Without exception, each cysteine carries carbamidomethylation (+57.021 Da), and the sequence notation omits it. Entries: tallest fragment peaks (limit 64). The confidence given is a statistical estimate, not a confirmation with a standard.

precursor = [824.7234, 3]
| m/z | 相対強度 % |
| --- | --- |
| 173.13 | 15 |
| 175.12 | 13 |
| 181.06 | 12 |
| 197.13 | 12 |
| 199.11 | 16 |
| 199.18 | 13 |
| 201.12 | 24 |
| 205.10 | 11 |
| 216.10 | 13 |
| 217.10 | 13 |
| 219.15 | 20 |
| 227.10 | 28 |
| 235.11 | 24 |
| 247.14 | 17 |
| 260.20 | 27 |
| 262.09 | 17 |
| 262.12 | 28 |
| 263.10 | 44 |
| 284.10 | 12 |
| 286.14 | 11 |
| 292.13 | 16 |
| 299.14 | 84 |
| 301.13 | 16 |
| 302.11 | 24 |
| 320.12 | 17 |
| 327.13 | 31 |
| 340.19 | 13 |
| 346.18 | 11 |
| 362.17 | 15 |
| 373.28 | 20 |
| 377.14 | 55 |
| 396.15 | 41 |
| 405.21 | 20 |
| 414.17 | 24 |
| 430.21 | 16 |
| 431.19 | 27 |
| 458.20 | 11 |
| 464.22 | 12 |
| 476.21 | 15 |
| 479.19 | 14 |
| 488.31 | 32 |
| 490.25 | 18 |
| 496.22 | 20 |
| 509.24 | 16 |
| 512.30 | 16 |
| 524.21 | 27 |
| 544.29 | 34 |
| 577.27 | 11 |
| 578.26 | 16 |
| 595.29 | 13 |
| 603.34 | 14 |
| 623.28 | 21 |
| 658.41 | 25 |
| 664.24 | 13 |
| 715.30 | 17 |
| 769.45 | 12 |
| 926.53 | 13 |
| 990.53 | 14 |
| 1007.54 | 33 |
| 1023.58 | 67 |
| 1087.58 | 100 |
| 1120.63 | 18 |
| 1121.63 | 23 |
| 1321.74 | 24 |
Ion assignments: y2+ +LK at 260.20, y3+ +L at 373.28, y4+ +D at 488.31, y6+ +GI at 658.41, y9+ +GM(ox)Q at 990.53, y10+ +P at 1087.58, y10++ at 544.29, b3+ +GGF at 262.12, b4+ +D at 377.14, b5+ +F at 524.21, b6+ +V at 623.28, y7-NH3+ at 769.45, y9-CH4SO+ at 926.53, y10-CH4SO+ at 1023.58, y10-CH4SO++ at 512.30, a5+ at 496.22, a6+ at 595.29, int(GID) at 286.14, int(M(ox)PG) at 302.11, int(GFD) at 320.12, int(DFV) at 362.17, int(FDFV) at 509.24
Possible identities: {"GGFDFVVTDWNM(ox)PGM(ox)QGIDLLK": "90%"}
Chemical formula: C111H166N26O34S2
Calculated mass: 2471.1501 Da
Error: -0.7 ppm
Share of listed intensity explained: 42%
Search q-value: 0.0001
Species: Aliivibrio salmonicida
Observed mass: 2471.148 Da
Probable co-eluting peptide: YYSIIYQLIDEVK, 2+, precursor 823.94. Ions: b2+ at 327.13, b3+ at 414.17, y4+ at 490.25, y5+ at 603.34, y8+ at 1007.54, y9+ at 1120.63

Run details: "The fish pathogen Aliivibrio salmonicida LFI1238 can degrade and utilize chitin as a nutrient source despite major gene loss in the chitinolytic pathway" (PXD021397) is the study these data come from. The sample originates from Aliivibrio salmonicida LFI1238. The sample: strain: LFI1238; medium: minimal medium with 1% beta-chitin as sole carbon source; time: mid-exponential phase. Digested with trypsin. Acquired on Q Exactive with HCD.